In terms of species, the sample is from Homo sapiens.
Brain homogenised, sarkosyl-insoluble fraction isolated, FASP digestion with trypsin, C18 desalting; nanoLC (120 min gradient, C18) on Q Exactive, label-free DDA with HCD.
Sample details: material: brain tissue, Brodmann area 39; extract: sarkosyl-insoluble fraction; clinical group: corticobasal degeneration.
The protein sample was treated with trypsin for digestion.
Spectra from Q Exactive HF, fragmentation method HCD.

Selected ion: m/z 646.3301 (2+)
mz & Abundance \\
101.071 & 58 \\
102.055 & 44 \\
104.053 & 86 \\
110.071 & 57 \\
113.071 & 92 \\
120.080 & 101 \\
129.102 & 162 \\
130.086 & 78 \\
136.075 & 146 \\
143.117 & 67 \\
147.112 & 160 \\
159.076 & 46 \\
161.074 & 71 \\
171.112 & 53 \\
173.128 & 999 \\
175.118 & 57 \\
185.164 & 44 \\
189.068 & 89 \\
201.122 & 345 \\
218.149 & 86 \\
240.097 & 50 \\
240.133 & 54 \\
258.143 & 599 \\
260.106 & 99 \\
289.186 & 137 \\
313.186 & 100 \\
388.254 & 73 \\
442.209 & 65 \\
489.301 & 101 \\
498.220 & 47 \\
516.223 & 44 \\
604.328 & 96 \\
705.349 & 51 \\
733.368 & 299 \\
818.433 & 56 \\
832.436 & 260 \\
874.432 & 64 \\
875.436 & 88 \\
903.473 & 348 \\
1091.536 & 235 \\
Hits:
1. SLGMAVEDTVAAK (prob. 99%)
Formula: C54H94N14O20S | Calculated mass: 1290.6490 Da | Precursor mass error: -2.6 ppm | Explained intensity: 81% | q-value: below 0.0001 | Source protein: Ketimine reductase mu-crystallin (CRYM, Q14894) | Position in protein: 292-304 | Precursor neutral mass: 1290.646 Da
Fragment assignments:
y1 147.112
y2 218.149
y3 289.186
y4 388.254
y5 489.301
y6 604.328
y7 733.368
y8 832.436
y9 903.473
y11 1091.536
b2 201.122
b3 258.143
y1-H2O 129.102
y1-NH3 130.086
b3-H2O 240.133
b5-H2O 442.209
a2 173.128
LG-CO internal 143.117
GM-CO internal 161.074
LG internal 171.112
GM internal 189.068
GMA internal 260.106
imm(E) 102.055
imm(M) 104.053